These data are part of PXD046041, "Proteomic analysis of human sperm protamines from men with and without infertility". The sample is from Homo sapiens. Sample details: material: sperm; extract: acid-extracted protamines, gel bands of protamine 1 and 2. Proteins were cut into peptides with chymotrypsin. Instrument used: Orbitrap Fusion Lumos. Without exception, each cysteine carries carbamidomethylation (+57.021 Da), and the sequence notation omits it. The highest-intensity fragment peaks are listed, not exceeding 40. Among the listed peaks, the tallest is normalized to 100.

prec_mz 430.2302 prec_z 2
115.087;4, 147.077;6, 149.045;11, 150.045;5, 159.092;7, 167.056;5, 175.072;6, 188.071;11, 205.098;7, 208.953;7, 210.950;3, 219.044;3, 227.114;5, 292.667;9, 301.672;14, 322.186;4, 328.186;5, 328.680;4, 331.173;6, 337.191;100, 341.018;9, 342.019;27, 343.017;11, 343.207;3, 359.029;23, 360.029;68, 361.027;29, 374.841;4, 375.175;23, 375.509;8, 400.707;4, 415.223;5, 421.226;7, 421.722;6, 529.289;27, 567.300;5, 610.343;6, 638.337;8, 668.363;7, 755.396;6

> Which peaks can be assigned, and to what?
a2	147.077
immonium W	159.092
b2	175.072
y1	205.098
b5++	292.667
b6++	328.186
b3	331.173
prec-H2O++	421.226
prec-NH3++	421.722
y4	529.289
b5-NH3	567.300
b6-NH3	638.337
y5-NH3	668.363
y6-NH3	755.396

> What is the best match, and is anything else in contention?
SSRPRAW 98%